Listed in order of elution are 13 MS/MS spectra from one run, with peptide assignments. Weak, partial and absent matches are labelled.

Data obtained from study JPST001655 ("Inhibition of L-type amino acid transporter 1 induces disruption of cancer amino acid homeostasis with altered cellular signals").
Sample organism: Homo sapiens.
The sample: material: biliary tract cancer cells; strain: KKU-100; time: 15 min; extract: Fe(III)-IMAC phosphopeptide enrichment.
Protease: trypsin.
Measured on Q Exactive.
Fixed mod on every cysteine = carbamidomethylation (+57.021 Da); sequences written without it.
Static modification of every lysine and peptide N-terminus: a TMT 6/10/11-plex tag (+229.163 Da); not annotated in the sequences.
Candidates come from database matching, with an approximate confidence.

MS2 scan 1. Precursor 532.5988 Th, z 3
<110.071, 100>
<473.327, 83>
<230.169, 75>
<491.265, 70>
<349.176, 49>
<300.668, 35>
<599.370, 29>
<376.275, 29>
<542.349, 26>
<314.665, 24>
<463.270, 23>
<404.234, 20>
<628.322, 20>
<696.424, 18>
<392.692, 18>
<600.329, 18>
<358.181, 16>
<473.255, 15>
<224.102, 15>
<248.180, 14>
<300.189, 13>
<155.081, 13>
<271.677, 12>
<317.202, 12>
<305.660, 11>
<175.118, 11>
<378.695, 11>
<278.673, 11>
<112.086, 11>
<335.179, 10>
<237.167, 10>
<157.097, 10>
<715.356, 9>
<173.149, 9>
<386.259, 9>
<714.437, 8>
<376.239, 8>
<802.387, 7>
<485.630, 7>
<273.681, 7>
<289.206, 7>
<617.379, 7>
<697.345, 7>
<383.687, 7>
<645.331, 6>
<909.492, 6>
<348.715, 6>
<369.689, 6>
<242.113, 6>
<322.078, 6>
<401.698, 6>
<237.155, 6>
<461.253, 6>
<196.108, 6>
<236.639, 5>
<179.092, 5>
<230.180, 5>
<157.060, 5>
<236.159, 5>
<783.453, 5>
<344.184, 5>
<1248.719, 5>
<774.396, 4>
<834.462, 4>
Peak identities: imm. H (110.071); int. PG (155.081); int. SPG-H2O (224.102); whole tag (230.169); y2++ (237.167); int. SPG (242.113); y3-H3PO4++ (271.677); a1+ (289.206); y4-H3PO4++ (300.189); b4-H2O++ (305.660); b4++ (314.665); b1+ (317.202); int. PGS(+79.97) (322.078); y5-H3PO4++ (348.715); y4++ (349.176); b5++ (358.181); a2+ (376.239); y1+ (376.275); b6-H2O++ (392.692); b6++ (401.698); b2+ (404.234); a3+ (463.270); b3-H2O+ (473.255); y2+ (473.327); b3+ (491.265); y3-H3PO4+ (542.349); y4-H3PO4+ (599.370); a4+ (600.329); b4+ (628.322); y5-H3PO4+ (696.424); y4+ (697.345); b5+ (715.356); a6+ (774.396); y6-H3PO4+ (783.453); b6+ (802.387)
Call: SSSHSSPGS(+79.97)PK
Probability correct: 98%
Close rivals: nothing close
Precursor mass error: -0.8 ppm
Intensity explained: 77%
Source protein: Zinc finger CCHC domain-containing protein 8 (ZCCHC8, Q6NZY4)
Location: 419-429
Neutral mass: 1594.775 Da

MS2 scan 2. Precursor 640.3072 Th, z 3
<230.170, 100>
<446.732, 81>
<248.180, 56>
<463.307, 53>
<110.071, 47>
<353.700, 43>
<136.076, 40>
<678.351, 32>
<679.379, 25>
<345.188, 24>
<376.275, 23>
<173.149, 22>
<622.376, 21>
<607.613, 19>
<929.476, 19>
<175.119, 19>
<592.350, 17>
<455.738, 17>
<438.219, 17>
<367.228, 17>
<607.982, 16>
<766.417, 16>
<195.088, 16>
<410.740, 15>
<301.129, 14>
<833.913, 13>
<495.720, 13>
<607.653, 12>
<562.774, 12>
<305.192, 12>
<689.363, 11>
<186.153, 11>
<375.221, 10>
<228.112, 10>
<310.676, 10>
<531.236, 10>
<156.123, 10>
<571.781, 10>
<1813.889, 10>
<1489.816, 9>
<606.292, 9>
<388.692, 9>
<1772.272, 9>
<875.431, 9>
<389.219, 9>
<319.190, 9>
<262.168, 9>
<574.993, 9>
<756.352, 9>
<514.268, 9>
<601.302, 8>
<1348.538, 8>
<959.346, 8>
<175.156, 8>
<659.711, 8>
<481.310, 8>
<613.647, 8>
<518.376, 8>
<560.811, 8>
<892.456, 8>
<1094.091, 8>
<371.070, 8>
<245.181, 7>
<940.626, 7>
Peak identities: imm. H (110.071); imm. Y (136.076); whole tag (230.170); b2++ (262.168); b3-NH3++ (310.676); b3++ (319.190); b4-H3PO4++ (353.700); b1+ (367.228); y1+ (376.275); b5-H3PO4++ (389.219); b6-H3PO4++ (446.732); y2+ (463.307); b6++ (495.720); b8-H3PO4++ (571.781); y3+ (592.350); precursor-H3PO4+++ (607.653); precursor-H3PO4+++ isotope (607.982); y4+ (679.379); y5+ (766.417); b6-H3PO4+ (892.456); y6+ (929.476)
Call: HRNS(+79.97)ADYSSESK
Probability correct: 99%
Close rivals: nothing close
Precursor mass error: +0.5 ppm
Intensity explained: 51%
Source protein: Transducin-like enhancer protein 4 (TLE4, Q04727)
Location: 219-230
Neutral mass: 1917.900 Da

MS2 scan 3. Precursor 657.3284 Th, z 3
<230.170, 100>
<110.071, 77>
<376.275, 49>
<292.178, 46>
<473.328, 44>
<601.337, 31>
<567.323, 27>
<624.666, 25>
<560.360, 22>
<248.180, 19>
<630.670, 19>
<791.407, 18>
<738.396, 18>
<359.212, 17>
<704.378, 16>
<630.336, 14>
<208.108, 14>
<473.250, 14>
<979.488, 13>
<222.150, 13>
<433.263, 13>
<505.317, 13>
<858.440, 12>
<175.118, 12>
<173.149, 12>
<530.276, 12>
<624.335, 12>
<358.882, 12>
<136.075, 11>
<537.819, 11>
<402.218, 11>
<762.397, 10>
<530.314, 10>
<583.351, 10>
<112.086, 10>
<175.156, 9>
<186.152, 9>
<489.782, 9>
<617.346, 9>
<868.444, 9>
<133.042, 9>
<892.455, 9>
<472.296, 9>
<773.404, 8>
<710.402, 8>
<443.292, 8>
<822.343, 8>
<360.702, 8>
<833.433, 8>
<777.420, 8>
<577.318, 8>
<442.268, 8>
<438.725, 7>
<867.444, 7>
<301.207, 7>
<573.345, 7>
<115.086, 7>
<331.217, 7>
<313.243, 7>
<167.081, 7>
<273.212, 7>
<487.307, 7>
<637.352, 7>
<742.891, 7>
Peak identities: imm. H (110.071); whole tag (230.170); a1+ (331.217); b1+ (359.212); y1+ (376.275); b2+ (472.296); y2+ (473.328); y7++ (489.782); y3+ (560.360); a3+ (573.345); b3+ (601.337); precursor-H3PO4+++ (624.666); a4+ (710.402); b4+ (738.396)
Call: EIEHSS(+79.97)PPSHSPK
Probability correct: 50%
Close rivals: EIEHS(+79.97)SPPSHSPK, probability 45%
Source protein: Lysosomal cholesterol signaling protein (GPR155, Q7Z3F1)
Location: 857-869
Neutral mass: 1968.963 Da

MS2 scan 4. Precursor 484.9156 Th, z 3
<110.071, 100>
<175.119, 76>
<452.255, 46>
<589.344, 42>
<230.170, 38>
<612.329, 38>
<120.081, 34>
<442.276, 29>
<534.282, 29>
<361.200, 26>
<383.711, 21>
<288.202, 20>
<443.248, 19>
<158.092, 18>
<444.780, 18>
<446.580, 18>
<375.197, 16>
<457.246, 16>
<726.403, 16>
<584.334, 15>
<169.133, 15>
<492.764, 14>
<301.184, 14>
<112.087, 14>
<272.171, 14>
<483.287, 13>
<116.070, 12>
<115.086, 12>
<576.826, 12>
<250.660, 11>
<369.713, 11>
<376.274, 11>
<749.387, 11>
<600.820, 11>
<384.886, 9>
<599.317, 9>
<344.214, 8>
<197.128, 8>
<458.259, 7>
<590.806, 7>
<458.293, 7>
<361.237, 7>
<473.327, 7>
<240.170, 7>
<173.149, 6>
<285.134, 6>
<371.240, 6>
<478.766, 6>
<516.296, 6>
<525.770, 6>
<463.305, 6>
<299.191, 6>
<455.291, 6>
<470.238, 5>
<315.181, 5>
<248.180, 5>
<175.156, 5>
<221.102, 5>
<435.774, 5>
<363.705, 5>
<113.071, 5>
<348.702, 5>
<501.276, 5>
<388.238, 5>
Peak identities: imm. H (110.071); imm. R-NH3 (112.087); imm. F (120.081); y1-NH3+ (158.092); y1+ (175.119); whole tag (230.170); b2++ (250.660); int. HF (285.134); y2+ (288.202); b3++ (315.181); b1+ (344.214); y6-H3PO4++ (363.705); y3-H3PO4+ (371.240); b4-NH3++ (375.197); b4++ (383.711); y4-H3PO4+ (442.276); precursor-H3PO4+++ (452.255); b5++ (457.246); b2-NH3+ (483.287); b6++ (492.764); b7-H3PO4++ (534.282); y5-H3PO4+ (589.344); b3-NH3+ (612.329); y6-H3PO4+ (726.403); b4-NH3+ (749.387)
Call: NREHFAT(+79.97)IR
Probability correct: 99%
Close rivals: nothing close
Precursor mass error: +0.8 ppm
Intensity explained: 64%
Source protein: Serine/threonine-protein kinase TAO1 (TAOK1, Q7L7X3)
Location: 434-442
Neutral mass: 1451.725 Da

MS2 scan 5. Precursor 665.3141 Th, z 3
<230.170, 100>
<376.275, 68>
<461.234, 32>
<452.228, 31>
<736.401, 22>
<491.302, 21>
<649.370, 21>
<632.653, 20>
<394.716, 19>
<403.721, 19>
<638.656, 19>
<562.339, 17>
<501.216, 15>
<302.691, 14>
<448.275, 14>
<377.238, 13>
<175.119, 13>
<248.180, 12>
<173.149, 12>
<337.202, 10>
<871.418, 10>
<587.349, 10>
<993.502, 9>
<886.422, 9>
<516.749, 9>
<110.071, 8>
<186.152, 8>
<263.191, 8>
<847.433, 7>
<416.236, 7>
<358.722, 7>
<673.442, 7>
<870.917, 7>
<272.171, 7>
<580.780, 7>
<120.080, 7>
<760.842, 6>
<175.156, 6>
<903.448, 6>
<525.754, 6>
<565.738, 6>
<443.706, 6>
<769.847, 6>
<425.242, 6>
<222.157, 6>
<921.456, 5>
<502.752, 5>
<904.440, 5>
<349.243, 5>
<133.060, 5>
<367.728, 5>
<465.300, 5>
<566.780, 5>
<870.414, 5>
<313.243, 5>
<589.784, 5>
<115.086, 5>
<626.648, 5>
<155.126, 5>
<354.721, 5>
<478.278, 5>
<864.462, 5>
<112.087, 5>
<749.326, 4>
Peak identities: imm. R-NH3 (112.087); imm. F (120.080); whole tag (230.170); b3++ (302.691); b4-H3PO4++ (337.202); a1+ (349.243); y1+ (376.275); b1+ (377.238); b5-H3PO4++ (394.716); b5++ (443.706); b2+ (448.275); b6-H3PO4++ (452.228); y2+ (491.302); b6++ (501.216); b7-H3PO4++ (516.749); y3+ (562.339); b7++ (565.738); b8-H3PO4++ (580.780); b3-NH3+ (587.349); precursor-H3PO4+++ (632.653); y4+ (649.370); y5+ (736.401); b12-H3PO4++ (760.842); y6-NH3+ (847.433); y6+ (864.462); b6-H3PO4+ (903.448); y7+ (993.502)
Call: FARS(+79.97)DDEQSSADK
Probability correct: 99%
Close rivals: nothing close
Precursor mass error: +0.5 ppm
Intensity explained: 62%
Source protein: Aryl hydrocarbon receptor nuclear translocator (ARNT, P27540)
Location: 74-86
Neutral mass: 1992.920 Da

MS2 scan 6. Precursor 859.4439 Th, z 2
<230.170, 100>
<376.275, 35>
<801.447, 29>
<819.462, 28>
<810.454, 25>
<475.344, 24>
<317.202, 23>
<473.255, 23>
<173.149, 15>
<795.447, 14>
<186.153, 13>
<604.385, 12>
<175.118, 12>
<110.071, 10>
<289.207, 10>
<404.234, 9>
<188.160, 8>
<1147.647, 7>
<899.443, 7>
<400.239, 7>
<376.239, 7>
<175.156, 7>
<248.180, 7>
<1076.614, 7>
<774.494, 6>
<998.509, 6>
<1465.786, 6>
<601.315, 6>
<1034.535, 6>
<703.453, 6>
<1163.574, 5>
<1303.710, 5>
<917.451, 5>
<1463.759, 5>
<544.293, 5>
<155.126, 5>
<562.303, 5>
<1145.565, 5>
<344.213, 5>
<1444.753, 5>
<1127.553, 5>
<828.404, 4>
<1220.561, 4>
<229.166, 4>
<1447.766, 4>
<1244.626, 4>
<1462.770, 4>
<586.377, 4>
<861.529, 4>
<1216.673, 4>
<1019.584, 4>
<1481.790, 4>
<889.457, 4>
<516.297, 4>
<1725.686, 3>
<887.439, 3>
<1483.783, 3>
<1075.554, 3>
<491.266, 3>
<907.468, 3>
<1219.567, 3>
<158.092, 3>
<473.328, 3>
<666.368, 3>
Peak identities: whole tag (230.170); a1+ (289.207); b1+ (317.202); a2+ (376.239); y1+ (376.275); b2+ (404.234); b3-H3PO4+ (473.255); y2+ (475.344); b4-H3PO4+ (544.293); y3-H2O+ (586.377); b5-H3PO4+ (601.315); y3+ (604.385); y4+ (703.453); y5+ (774.494); precursor-H3PO4++ (810.454); y6+ (861.529); b9-H3PO4+ (917.451); y8+ (1019.584); y9+ (1076.614); b11-H3PO4+ (1145.565); y10+ (1147.647); y11-H3PO4+ (1216.673); b12-H3PO4+ (1244.626); y12-H3PO4+ (1303.710)
Call: SSS(+79.97)AGGTSAVEVK
Probability correct: 98%
Close rivals: nothing close
Precursor mass error: +1.8 ppm
Intensity explained: 56%
Source protein: DNA-binding protein RFX7 (RFX7, Q2KHR2)
Location: 526-538
Neutral mass: 1716.873 Da

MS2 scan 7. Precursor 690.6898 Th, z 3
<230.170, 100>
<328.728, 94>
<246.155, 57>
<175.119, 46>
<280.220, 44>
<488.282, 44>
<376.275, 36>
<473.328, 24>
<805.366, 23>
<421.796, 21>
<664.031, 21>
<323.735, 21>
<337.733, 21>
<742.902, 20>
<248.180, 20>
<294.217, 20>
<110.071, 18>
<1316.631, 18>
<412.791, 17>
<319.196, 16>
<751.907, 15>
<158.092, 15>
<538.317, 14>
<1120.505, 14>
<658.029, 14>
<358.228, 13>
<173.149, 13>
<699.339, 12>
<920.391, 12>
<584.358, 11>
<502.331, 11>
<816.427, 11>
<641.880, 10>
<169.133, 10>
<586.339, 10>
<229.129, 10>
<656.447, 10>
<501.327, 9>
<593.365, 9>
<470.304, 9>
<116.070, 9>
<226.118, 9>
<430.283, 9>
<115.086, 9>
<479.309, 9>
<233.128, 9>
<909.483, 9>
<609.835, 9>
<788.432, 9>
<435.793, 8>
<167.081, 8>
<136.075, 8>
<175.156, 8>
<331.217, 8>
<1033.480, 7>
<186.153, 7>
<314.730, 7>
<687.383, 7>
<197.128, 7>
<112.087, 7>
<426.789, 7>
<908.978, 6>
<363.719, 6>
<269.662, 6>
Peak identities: imm. R-NH3 (112.087); y1-NH3+ (158.092); int. PV-CO (169.133); y1+ (175.119); int. PV (197.128); y2-NH3+ (229.129); whole tag (230.170); y2+ (246.155); b1++ (294.217); b2-H3PO4++ (328.728); b4-H3PO4++ (426.789); b5-H3PO4++ (470.304); y4+ (488.282); b7-H3PO4++ (584.358); b2-H3PO4+ (656.447); precursor-H3PO4+++ (658.029); b10-H3PO4++ (742.902); y7+ (805.366); y8+ (920.391); y9+ (1033.480); y10+ (1120.505); y12+ (1316.631)
Call: KS(+79.97)PVSLDDSDIEAR
Probability correct: 99%
Close rivals: nothing close
Precursor mass error: +1.4 ppm
Intensity explained: 50%
Source protein: Centrosomal protein of 112 kDa (CEP112, Q8N8E3)
Location: 194-207
Neutral mass: 2069.048 Da

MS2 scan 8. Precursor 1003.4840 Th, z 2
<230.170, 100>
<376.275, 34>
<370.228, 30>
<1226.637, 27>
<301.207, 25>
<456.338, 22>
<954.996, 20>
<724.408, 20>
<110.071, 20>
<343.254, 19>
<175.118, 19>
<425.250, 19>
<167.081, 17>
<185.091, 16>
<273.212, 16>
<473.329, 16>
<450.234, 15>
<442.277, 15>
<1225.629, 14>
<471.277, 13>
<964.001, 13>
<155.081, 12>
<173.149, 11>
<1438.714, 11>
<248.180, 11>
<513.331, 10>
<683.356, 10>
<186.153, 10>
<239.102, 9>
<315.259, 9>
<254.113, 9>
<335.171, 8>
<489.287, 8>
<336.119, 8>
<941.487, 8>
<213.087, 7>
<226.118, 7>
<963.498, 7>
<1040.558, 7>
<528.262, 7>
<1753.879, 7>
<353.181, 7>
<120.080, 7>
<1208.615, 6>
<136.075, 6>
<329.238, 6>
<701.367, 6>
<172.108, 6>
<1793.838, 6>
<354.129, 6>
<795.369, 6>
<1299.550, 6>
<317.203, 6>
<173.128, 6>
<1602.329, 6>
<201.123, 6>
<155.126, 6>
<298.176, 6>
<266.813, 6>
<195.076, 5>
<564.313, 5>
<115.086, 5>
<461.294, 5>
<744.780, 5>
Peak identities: y1+ (175.118); whole tag (230.170); a1+ (273.212); b1+ (301.207); b2-H3PO4+ (370.228); y4-NH3+ (425.250); y4+ (442.277); b3-H3PO4+ (471.277); b5-H3PO4+ (683.356); y7+ (724.408); y11+ (1225.629)
Call: AS(+79.97)TPDWVSEGPQPGLR
Probability correct: 60%
Close rivals: AST(+79.97)PDWVSEGPQPGLR, probability 25%; ASTPDWVS(+79.97)EGPQPGLR, probability 5%
Source protein: Mitotic interactor and substrate of PLK1 (MISP, Q8IVT2)
Location: 375-390
Neutral mass: 2004.953 Da

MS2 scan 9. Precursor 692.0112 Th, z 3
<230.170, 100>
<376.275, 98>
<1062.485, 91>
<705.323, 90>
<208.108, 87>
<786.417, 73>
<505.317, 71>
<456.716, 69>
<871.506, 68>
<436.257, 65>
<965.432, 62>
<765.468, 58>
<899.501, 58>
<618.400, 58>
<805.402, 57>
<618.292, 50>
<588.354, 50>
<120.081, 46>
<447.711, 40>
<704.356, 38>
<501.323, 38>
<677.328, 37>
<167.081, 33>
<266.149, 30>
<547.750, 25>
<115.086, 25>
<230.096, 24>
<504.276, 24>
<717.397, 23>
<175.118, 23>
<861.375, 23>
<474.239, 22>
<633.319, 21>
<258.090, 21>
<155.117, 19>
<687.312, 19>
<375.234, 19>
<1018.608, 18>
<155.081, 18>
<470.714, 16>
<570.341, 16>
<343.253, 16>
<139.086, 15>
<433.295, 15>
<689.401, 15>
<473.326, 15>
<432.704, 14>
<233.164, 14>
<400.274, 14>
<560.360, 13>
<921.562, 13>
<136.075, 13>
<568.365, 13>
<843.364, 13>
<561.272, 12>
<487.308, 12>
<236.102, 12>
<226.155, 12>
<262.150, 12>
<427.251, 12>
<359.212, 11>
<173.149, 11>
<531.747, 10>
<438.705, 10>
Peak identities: imm. F (120.081); whole tag (230.170); b1+ (359.212); y1+ (376.275); b2+ (474.239); y2-H2O+ (487.308); y2+ (505.317); b3+ (561.272); b4+ (618.292); y3+ (618.400); y9-NH3++ (633.319); a5+ (677.328); b5-H2O+ (687.312); b5+ (705.323); y4+ (765.468); b7-H3PO4+ (861.375); y6+ (921.562); y7+ (1018.608)
Call: EDSGSSS(+79.97)PPGVFLEK
Probability correct: 80%
Close rivals: EDSGSS(+79.97)SPPGVFLEK, probability 15%
Source protein: Rho GTPase-activating protein 39 (ARHGAP39, Q9C0H5)
Location: 167-181
Neutral mass: 2073.012 Da

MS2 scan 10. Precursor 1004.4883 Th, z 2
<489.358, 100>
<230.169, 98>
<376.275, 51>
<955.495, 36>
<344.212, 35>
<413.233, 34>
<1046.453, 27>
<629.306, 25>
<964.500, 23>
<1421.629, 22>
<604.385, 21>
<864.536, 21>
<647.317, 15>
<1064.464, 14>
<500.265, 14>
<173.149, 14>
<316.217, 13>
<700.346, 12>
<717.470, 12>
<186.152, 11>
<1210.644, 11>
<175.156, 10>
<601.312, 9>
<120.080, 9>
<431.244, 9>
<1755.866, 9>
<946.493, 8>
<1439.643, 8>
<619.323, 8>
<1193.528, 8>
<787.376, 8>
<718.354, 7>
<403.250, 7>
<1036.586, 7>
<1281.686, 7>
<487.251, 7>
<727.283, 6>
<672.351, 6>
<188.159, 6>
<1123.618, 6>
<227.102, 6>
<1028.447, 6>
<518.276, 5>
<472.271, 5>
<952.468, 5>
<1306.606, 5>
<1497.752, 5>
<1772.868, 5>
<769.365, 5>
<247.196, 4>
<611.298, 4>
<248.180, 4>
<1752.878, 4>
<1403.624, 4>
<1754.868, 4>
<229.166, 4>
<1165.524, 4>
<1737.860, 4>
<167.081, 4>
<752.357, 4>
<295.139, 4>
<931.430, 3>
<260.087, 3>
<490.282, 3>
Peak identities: imm. F (120.080); whole tag (230.169); int. SGD (260.087); a1+ (316.217); b1+ (344.212); y1+ (376.275); a2+ (403.250); b2-H2O+ (413.233); b2+ (431.244); y2+ (489.358); b3-H3PO4+ (500.265); y3+ (604.385); b4-H3PO4+ (629.306); b5-H3PO4+ (700.346); y4+ (717.470); b4+ (727.283); b6-H3PO4+ (787.376); y5+ (864.536); b8-H3PO4+ (931.430); precursor-H3PO4++ (955.495); y7+ (1036.586); b9-H3PO4+ (1046.453); y8+ (1123.618); b10-H3PO4+ (1193.528); y9+ (1210.644); y10+ (1281.686); b11-H3PO4+ (1306.606); b12-H3PO4+ (1421.629)
Call: NSS(+79.97)EASSGDFLDLK
Probability correct: 50%
Close rivals: NS(+79.97)SEASSGDFLDLK, probability 30%; NSSEAS(+79.97)SGDFLDLK, probability 20%
Source protein: Jupiter microtubule associated homolog 1 (JPT1, Q9UK76)
Location: 86-99
Neutral mass: 2006.962 Da

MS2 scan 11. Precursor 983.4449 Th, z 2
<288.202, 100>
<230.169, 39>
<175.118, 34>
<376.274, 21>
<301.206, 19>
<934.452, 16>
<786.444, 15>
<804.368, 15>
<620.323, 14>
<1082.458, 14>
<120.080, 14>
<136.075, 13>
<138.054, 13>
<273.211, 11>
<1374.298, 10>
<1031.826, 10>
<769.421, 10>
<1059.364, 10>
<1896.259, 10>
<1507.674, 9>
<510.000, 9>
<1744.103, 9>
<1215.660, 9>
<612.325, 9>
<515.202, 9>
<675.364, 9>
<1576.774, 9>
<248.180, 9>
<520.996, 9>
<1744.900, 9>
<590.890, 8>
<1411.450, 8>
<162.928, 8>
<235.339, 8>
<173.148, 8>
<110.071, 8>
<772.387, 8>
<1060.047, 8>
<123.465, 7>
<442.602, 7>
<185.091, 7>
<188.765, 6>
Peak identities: imm. F (120.080); imm. Y (136.075); y1+ (175.118); whole tag (230.169); a1+ (273.211); y2+ (288.202); b1+ (301.206); b4+ (620.323); y7-NH3+ (769.421); y7+ (786.444); b6-H3PO4+ (804.368); precursor-H3PO4++ (934.452); b8-H3PO4+ (1082.458)
Call: AGFDS(+79.97)DYDQALADIR
Probability correct: 90%
Close rivals: nothing close
Precursor mass error: +1.7 ppm
Intensity explained: 55%
Source protein: DNA mismatch repair protein Msh6 (MSH6, P52701)
Location: 931-945
Neutral mass: 1964.875 Da

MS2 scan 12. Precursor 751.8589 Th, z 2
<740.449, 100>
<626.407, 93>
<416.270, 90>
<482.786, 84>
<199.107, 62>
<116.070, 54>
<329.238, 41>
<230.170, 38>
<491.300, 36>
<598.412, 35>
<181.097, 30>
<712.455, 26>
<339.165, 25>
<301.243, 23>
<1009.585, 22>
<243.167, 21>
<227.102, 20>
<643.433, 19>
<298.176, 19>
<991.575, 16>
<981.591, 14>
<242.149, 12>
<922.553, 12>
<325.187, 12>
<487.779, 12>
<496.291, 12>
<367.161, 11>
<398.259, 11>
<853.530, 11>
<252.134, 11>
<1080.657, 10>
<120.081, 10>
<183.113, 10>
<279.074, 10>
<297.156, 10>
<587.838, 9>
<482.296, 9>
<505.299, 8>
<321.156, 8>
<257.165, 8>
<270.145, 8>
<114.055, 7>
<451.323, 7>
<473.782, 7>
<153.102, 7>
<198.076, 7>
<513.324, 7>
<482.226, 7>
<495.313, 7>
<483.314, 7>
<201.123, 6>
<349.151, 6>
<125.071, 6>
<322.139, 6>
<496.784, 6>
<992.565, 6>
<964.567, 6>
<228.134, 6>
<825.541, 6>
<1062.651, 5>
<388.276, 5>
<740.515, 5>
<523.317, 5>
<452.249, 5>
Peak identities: y1+ (116.070); y2-H3PO4+ (199.107); int. LN (228.134); whole tag (230.170); y2-H2O+ (279.074); y3-H3PO4+ (298.176); a1+ (301.243); int. PLN (325.187); b1+ (329.238); a2+ (388.276); b2-H2O+ (398.259); b2+ (416.270); b3-H2O+ (495.313); b3+ (513.324); a4+ (598.412); b4+ (626.407); a5+ (712.455); b5+ (740.449); a6+ (825.541); b6+ (853.530); b7-H3PO4+ (922.553); b8-H3PO4+ (1009.585)
Call: VSPLNLS(+79.97)SVT(+79.97)P
Probability correct: 90%
Close rivals: VSPLNLSS(+79.97)VT(+79.97)P, probability 10%
Precursor mass error: -0.1 ppm
Intensity explained: 57%
Source protein: Cell division cycle protein 23 homolog (CDC23, Q9UJX2)
Location: 587-597
Neutral mass: 1501.703 Da

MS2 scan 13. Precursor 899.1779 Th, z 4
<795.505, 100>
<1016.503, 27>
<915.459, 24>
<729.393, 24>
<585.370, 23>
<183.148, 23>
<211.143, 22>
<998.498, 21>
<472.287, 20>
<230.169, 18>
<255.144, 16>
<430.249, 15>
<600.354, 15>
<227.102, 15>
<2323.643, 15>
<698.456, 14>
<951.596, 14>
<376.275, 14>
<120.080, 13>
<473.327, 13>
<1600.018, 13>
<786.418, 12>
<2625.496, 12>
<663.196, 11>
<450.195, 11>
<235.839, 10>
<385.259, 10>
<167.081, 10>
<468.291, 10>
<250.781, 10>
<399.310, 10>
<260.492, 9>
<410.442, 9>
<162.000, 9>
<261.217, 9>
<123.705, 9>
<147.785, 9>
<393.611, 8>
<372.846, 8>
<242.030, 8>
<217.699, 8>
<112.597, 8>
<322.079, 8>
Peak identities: int. PL-CO (183.148); int. PL (211.143); int. PE (227.102); whole tag (230.169); y2-NH3+ (255.144); int. PGS(+79.97) (322.079); y3+ (385.259); b2+ (430.249); y4+ (472.287); y5+ (585.370); b4+ (600.354); int. PGS(+79.97)PED (663.196); y6+ (698.456); b5+ (729.393); b6+ (786.418); y7+ (795.505); b7+ (915.459); y9+ (951.596); b8-H2O+ (998.498); b8+ (1016.503)
Call: AEGIEGETLTAS(+79.97)PQAPGS(+79.97)PEDSEGVPLISLPR
Probability correct: 40%
Close rivals: AEGIEGETLTAS(+79.97)PQAPGSPEDS(+79.97)EGVPLISLPR, probability 10%; AEGIEGETLT(+79.97)ASPQAPGS(+79.97)PEDSEGVPLISLPR, probability 10%; AEGIEGETLT(+79.97)AS(+79.97)PQAPGSPEDSEGVPLISLPR, probability 10%
Neutral mass: 3592.682 Da